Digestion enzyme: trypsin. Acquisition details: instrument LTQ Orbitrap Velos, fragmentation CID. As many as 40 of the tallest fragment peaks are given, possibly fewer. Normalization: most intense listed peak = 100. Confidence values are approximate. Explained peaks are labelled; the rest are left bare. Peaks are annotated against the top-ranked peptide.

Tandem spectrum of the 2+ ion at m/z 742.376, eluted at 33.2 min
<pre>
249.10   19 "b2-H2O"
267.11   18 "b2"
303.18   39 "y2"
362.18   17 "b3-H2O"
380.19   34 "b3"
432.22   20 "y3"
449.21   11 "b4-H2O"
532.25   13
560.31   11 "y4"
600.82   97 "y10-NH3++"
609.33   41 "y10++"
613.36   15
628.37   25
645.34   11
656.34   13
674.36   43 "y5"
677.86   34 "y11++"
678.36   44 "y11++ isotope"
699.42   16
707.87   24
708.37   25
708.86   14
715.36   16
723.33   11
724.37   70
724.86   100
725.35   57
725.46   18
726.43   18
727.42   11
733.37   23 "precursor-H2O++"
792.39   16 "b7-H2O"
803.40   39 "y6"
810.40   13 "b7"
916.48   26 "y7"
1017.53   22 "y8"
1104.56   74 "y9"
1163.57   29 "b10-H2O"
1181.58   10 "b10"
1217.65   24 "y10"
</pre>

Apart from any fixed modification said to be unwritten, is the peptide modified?
No reportable modification.

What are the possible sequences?
EHISTLENKEQR
How sure: confident, 99%

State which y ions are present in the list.
y2, y3, y4, y5, y6, y7, y8, y9, y10 and y11.

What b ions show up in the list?
b2, b3, b7 and b10.

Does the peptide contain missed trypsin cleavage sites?
Cleavage was missed after K9, for a total of 1.